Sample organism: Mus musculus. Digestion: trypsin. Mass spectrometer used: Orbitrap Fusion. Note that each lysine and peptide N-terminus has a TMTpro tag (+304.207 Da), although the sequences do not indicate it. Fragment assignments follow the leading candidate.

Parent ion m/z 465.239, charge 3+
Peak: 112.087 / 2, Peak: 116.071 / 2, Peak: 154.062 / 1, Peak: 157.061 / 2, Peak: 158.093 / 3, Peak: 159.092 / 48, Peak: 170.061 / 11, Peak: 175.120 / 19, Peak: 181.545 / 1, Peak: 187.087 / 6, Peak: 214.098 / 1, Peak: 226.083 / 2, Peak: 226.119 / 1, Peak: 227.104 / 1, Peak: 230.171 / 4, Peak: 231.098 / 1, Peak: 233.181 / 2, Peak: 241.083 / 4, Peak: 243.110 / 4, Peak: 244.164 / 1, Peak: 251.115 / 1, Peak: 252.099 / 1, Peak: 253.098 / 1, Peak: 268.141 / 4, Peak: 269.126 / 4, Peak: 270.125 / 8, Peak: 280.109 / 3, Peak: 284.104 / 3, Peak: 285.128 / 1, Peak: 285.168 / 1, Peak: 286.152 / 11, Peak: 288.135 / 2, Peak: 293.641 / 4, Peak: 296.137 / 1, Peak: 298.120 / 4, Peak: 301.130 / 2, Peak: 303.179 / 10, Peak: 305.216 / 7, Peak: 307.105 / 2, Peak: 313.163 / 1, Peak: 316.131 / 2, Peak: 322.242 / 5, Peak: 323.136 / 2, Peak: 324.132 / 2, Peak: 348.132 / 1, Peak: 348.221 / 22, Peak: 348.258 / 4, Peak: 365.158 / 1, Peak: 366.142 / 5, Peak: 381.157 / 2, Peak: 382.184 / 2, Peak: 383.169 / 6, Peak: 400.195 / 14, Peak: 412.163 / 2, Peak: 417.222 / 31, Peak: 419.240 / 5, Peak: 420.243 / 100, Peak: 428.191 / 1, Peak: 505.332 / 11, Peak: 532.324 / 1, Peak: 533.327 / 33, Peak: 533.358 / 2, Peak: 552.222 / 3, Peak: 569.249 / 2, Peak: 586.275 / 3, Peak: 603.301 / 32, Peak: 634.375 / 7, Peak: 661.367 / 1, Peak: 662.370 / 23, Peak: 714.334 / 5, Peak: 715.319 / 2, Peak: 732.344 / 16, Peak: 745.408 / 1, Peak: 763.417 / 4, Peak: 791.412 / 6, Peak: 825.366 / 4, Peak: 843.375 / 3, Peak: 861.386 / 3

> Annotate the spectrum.
112.087  immonium R-NH3
158.093  y(1)-NH3
159.092  immonium W
175.120  y(1)
243.110  internal NQ
285.168  y(2)-H2O
286.152  y(2)-NH3
288.135  internal EW-CO
293.641  y(4)-NH3²⁺
298.120  internal EW-H2O
301.130  internal WN
303.179  y(2)
305.216  whole tag
316.131  internal EW
400.195  y(3)-NH3
417.222  y(3)
420.243  b(1)
505.332  a(2)
533.327  b(2)
586.275  y(4)-NH3
603.301  y(4)
634.375  a(3)
662.370  b(3)
714.334  y(5)-H2O
715.319  y(5)-NH3
732.344  y(5)
763.417  a(4)
791.412  b(4)
843.375  y(6)-H2O
861.386  y(6)

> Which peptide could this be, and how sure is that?
1. DLEEWNQR (prob. 0.99)

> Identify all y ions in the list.
y1, y2, y3, y4, y5 and y6.